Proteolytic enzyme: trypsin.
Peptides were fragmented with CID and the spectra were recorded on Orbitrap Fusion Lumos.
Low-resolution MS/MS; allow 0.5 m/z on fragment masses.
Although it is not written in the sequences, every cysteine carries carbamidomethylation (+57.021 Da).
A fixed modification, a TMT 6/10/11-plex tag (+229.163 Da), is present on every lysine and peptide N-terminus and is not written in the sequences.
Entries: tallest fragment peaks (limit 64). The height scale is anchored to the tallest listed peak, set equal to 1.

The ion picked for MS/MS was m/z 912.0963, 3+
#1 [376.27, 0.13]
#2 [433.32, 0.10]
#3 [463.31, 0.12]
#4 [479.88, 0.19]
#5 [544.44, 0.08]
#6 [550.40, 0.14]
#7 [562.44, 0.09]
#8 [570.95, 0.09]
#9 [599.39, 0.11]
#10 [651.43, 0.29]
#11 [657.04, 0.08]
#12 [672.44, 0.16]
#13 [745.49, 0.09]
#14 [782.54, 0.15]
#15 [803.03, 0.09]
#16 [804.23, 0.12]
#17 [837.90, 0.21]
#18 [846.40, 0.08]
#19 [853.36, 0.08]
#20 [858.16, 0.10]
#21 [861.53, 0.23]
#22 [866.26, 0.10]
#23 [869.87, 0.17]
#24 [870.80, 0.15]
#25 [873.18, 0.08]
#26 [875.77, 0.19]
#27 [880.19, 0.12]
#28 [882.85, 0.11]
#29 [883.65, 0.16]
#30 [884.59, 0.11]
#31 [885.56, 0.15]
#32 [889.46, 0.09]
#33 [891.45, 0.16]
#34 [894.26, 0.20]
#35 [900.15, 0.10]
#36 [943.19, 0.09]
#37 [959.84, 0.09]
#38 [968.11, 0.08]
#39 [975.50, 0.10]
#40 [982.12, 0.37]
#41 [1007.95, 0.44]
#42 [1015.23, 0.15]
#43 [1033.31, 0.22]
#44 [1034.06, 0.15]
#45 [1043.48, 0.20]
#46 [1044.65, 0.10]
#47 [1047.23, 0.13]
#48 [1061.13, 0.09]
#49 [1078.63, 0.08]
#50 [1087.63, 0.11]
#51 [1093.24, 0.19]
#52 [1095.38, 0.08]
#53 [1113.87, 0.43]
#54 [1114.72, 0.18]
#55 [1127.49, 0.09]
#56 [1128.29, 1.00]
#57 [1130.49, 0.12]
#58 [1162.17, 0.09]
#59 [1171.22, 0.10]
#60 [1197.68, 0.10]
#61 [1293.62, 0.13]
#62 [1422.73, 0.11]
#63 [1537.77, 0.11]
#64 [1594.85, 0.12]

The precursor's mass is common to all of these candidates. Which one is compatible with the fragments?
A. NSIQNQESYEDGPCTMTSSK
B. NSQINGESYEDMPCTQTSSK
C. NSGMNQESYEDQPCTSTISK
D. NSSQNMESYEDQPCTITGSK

(A)

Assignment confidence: 99%
Fragment assignments: 376.27: y1; 463.31: y2; 544.44: b3; 550.40: y3; 570.95: y8++; 599.39: y9++; 651.43: y4; 657.04: y10++; 672.44: b4; 782.54: y5; 803.03: y12++; 846.40: y13++ or b13++; 883.65: y6; 884.59: y6 isotope; 968.11: b15-H2O++; 1043.48: y7 or b7; 1093.24: b17++; 1127.49: b18-H2O++; 1130.49: b8; 1171.22: b19-H2O++; 1197.68: y9; 1293.62: b9; 1422.73: b10; 1537.77: b11; 1594.85: b12